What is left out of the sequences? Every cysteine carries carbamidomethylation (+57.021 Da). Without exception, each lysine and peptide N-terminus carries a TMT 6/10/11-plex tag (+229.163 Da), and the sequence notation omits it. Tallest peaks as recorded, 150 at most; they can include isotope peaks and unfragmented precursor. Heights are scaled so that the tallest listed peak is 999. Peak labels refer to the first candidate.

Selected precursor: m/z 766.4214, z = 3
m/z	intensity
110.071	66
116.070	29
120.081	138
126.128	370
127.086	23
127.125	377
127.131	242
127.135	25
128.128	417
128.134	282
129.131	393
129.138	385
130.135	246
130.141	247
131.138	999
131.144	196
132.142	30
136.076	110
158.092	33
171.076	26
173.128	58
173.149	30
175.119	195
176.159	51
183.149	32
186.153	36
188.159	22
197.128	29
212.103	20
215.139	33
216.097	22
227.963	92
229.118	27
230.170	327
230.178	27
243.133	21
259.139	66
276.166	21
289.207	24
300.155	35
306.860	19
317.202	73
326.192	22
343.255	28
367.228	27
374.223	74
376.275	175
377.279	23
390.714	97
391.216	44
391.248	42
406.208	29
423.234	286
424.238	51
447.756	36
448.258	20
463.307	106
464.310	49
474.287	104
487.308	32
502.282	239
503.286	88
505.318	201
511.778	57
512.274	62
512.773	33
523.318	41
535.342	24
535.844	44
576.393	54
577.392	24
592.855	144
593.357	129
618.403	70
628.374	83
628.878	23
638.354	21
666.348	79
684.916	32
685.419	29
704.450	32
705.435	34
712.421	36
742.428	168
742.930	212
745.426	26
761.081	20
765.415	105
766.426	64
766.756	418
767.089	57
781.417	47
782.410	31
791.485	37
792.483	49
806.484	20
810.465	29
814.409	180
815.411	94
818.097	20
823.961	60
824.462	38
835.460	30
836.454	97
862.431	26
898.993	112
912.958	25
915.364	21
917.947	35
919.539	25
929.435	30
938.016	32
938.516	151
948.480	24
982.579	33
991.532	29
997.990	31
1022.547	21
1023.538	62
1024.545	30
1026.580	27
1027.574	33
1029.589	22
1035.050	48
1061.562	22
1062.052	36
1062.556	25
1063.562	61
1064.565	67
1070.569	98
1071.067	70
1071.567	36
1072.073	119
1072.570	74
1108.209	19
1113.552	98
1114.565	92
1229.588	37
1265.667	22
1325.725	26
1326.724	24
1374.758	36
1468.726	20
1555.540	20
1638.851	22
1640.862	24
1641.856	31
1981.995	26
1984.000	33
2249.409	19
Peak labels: 175.119 y1 +R, 276.166 y2 +T, 423.234 y3 +F, 814.409 y6 +YID, 929.435 y7 +D, 1113.552 y9 +AL, 317.202 b1 +S, 374.223 b2 +G, 502.282 b3 +Q, 712.421 b5 +PI, 535.342 b6(2+) +K, 592.855 b7(2+) +D, 628.374 b8(2+) +A, 684.916 b9(2+) +L, 742.428 b10(2+) +D, 823.961 b11(2+) +Y, 938.016 b13(2+) +ID, 158.092 y1-17, 259.139 y2-17, 406.208 y3-17, 289.207 a1, 474.287 a3, 766.426 precursor(3+), 300.155 internal DAL, 120.081 immonium F, 136.076 immonium Y, 230.170 whole tag, 126.128 tag reporter, 127.125 tag reporter, 127.131 tag reporter, 127.135 tag reporter, 128.128 tag reporter, 128.134 tag reporter, 129.131 tag reporter, 129.138 tag reporter, 130.135 tag reporter, 130.141 tag reporter, 131.138 tag reporter, 131.144 tag reporter, 132.142 tag reporter 13C, 424.238 y3 13C, 503.286 b3 13C, 593.357 b7(2+) 13C, 628.878 b8(2+) 13C, 685.419 b9(2+) 13C, 742.930 b10(2+) 13C, 815.411 y6 13C, 824.462 b11(2+) 13C, 1114.565 y9 13C
Putative peptide: SGQPIKDALDYIDFTR (99%)
Precursor mass error: -2.0 ppm
Share of listed intensity explained: 61%
Bond coverage: 13 of 15

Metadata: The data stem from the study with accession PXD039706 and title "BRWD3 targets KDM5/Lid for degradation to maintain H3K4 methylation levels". organism=Drosophila melanogaster. Sample conditions: material: embryos; time: 18-24 h after egg laying; extract: anti-HA immunoprecipitation; mixed conditions: BRWD3-HA IP and Oregon-R control IP, 3 replicates each. Digestion: trypsin. Peptides were fragmented with HCD and the spectra were recorded on Orbitrap Fusion.